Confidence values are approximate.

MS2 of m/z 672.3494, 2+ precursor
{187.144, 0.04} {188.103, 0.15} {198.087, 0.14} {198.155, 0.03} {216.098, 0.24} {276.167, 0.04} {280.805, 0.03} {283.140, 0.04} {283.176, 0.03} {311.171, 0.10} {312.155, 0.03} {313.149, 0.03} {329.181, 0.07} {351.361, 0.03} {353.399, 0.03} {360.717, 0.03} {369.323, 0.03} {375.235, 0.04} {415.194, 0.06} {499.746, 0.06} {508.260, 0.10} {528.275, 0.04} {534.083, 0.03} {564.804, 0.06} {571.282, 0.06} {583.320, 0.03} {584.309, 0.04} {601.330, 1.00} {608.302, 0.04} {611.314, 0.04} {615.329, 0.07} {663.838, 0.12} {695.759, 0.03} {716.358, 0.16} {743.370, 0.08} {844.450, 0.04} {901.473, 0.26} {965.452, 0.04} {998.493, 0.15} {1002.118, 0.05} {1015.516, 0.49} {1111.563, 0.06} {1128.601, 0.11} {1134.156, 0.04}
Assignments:
188.103 → a2
198.087 → b2-H2O
216.098 → b2
276.167 → y2
311.171 → b3-H2O
312.155 → b3-NH3
329.181 → b3
375.235 → y3
415.194 → int NGKD
499.746 → y9-NH3^2+
508.260 → y9^2+
564.804 → y10^2+
583.320 → y5-H2O
584.309 → y5-NH3
601.330 → y5
611.314 → b6-NH3
615.329 → y11^2+
663.838 → precursor-NH3^2+
716.358 → y6
743.370 → b7
844.450 → y7
901.473 → y8
998.493 → y9-NH3
1015.516 → y9
1128.601 → y10
Putative peptide: NTINGKDPEVTR
Match confidence: 99%
Not ruled out: -
Modifications: none
Elemental formula: C55H94N18O21
Theoretical neutral mass: 1342.6841 Da
Precursor error: +0.1 ppm
Protein's organism: Chlorobaculum tepidum
Precursor neutral mass: 1342.684 Da
Order not shown by the fragments: P8-E9, T11-R12

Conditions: The sample comes from Chlorobaculum tepidum TLS. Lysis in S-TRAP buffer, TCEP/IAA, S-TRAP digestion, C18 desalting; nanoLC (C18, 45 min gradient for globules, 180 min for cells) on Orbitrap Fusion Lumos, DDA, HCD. For digestion, trypsin was used. Frag. method: HCD.